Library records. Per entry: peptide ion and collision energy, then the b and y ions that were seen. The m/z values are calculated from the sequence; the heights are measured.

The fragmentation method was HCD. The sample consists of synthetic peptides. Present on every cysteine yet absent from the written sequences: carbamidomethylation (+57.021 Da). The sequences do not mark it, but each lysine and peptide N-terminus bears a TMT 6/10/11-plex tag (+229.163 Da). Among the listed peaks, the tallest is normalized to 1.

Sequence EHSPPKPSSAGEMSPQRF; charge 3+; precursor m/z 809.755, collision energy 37
1844.953 = 0.05 [y15]
1293.589 = 0.41 [y12]
1196.536 = 0.06 [y11]
1109.504 = 0.06 [y10]
1053.538 = 0.08 [b16(2+)]
1035.025 = 0.14 [y17(2+)]
966.496 = 0.23 [y16(2+)]
951.435 = 0.09 [y8]
940.982 = 0.06 [b14(2+)]
922.980 = 1.00 [y15(2+)]
897.466 = 0.12 [b13(2+)]
874.454 = 0.17 [y14(2+)]
831.946 = 0.21 [b12(2+)]
825.927 = 0.06 [y13(2+)]
767.425 = 0.07 [b11(2+)]
765.371 = 0.11 [y6]
738.914 = 0.07 [b10(2+)]
703.396 = 0.08 [b9(2+)]
634.331 = 0.07 [y5]
583.304 = 0.48 [b3]
567.837 = 0.64 [b6(2+)]
547.299 = 0.13 [y4]
496.272 = 0.32 [b2]
359.213 = 0.45 [b1]

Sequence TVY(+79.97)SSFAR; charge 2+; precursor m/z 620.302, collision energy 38
1065.486 = 0.23 [b7]
994.448 = 0.14 [b6]
909.387 = 0.18 [y7]
847.380 = 0.31 [b5]
810.318 = 0.15 [y6]
760.348 = 0.11 [b4]
673.316 = 0.14 [b3]
567.289 = 0.11 [y5]
480.257 = 0.07 [y4]
430.286 = 0.25 [b2]
393.224 = 0.12 [y3]
331.218 = 0.31 [b1]
246.156 = 0.27 [y2]
175.119 = 1.00 [y1]

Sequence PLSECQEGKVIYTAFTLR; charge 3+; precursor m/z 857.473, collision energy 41
1083.620 = 0.18 [y9]
1073.513 = 0.16 [b7]
984.551 = 0.33 [y8]
944.471 = 0.15 [b6]
932.008 = 0.17 [b12(2+)]
871.467 = 0.37 [y7]
850.476 = 0.36 [b11(2+)]
816.412 = 0.22 [b5]
793.934 = 0.48 [b10(2+)]
749.453 = 0.19 [y11(2+)]
744.400 = 0.57 [b9(2+)]
708.404 = 0.28 [y6]
656.382 = 0.47 [b4]
607.356 = 0.25 [y5]
527.339 = 0.30 [b3]
440.307 = 0.53 [b2]
389.251 = 0.09 [y3]
288.203 = 0.15 [y2]
175.119 = 1.00 [y1]

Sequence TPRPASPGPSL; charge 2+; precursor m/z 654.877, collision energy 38
993.568 = 0.33 [b8]
978.537 = 0.81 [y10]
839.494 = 0.31 [b6]
752.462 = 0.09 [b5]
725.383 = 0.11 [y8]
589.330 = 0.48 [b10(2+)]
584.372 = 0.12 [b3]
557.293 = 0.14 [y6]
545.814 = 0.18 [b9(2+)]
497.288 = 0.33 [b8(2+)]
470.261 = 1.00 [y5]
468.777 = 0.08 [b7(2+)]
420.250 = 0.27 [b6(2+)]
376.734 = 0.07 [b5(2+)]
373.208 = 0.24 [y4]
331.218 = 0.89 [b1]
316.187 = 0.79 [y3]
219.134 = 0.13 [y2]

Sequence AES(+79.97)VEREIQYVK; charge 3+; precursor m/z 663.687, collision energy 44
1559.803 = 0.02 [y10]
1008.593 = 0.05 [y6]
879.550 = 0.03 [y5]
766.466 = 0.10 [y4]
696.906 = 0.03 [y9(2+)]
638.407 = 0.24 [y3]
582.851 = 0.07 [y7(2+)]
475.344 = 0.31 [y2]
430.250 = 0.18 [b2]
376.276 = 1.00 [y1]
301.207 = 0.27 [b1]

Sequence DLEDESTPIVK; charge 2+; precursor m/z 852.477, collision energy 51
918.425 = 0.04 [b6]
831.393 = 0.10 [b5]
702.351 = 0.47 [b4]
685.481 = 0.03 [y4]
588.428 = 0.01 [y3]
587.324 = 0.18 [b3]
559.319 = 0.10 [y8(2+)]
475.344 = 0.10 [y2]
458.281 = 0.19 [b2]
376.276 = 0.19 [y1]
345.197 = 1.00 [b1]

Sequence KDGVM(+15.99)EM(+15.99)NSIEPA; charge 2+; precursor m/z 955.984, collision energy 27
1724.860 = 0.01 [b11]
1595.817 = 0.01 [b10]
911.460 = 0.02 [b12(2+)]
862.934 = 1.00 [b11(2+)]
858.545 = 0.02 [b4]
798.412 = 0.24 [b10(2+)]
741.870 = 0.16 [b9(2+)]
702.455 = 0.10 [b2]
698.354 = 0.05 [b8(2+)]
641.333 = 0.02 [b7(2+)]
587.428 = 0.02 [b1]
567.815 = 0.02 [b6(2+)]
316.150 = 0.03 [y3]
187.108 = 0.19 [y2]

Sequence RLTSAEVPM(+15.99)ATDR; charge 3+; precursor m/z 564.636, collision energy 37
986.583 = 0.12 [b7]
887.515 = 0.42 [b6]
805.387 = 0.01 [y7]
758.472 = 0.04 [b5]
706.319 = 0.18 [y6]
687.435 = 0.01 [b4]
615.839 = 0.03 [b9(2+)]
609.266 = 0.06 [y5]
542.322 = 0.07 [b8(2+)]
503.237 = 0.02 [y9(2+)]
493.795 = 0.35 [b7(2+)]
462.231 = 0.15 [y4]
444.261 = 1.00 [b6(2+)]
391.194 = 0.03 [y3]
386.271 = 0.02 [b1]
379.740 = 0.08 [b5(2+)]
353.663 = 0.20 [y6(2+)]
344.221 = 0.03 [b4(2+)]
300.705 = 0.01 [b3(2+)]
290.146 = 0.03 [y2]
193.639 = 0.03 [b1(2+)]
175.119 = 0.32 [y1]